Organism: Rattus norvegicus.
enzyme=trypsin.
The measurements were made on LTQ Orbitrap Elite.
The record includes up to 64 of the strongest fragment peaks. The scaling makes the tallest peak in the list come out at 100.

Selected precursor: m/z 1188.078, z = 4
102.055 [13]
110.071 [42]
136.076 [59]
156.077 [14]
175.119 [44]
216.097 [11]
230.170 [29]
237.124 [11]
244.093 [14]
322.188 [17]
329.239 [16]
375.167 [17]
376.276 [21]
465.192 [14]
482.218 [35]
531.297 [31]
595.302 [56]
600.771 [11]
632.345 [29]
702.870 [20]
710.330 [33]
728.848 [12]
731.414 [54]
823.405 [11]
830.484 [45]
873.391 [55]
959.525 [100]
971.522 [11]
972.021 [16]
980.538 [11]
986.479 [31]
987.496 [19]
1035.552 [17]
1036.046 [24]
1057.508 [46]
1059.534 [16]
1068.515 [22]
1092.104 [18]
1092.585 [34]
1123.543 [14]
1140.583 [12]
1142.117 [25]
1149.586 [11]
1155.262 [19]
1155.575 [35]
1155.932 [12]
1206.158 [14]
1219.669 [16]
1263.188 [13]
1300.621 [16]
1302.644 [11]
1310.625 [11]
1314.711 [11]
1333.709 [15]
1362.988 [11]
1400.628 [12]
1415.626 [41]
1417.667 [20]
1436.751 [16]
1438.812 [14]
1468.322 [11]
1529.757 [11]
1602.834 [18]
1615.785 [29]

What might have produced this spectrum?
(tmt)-VSDTVVEPYNATLSVHQLVENTDETYSIDNEALYDIC(cam)FR
Probability correct: 99%

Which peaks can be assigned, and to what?
immonium E	102.055
immonium H	110.071
immonium Y	136.076
y_1	175.119
int NT	216.097
whole tag	230.170
int EN	244.093
y_2	322.188
b_1	329.239
int PYN	375.167
y_3-NH3	465.192
y_3	482.218
b_3	531.297
y_4	595.302
b_4	632.345
y_5	710.330
b_5	731.414
b_6	830.484
y_6	873.391
b_7	959.525
y_7	986.479
y_8	1057.508
y_11	1415.626

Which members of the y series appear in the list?
y1, y2, y3, y4, y5, y6, y7, y8 and y11.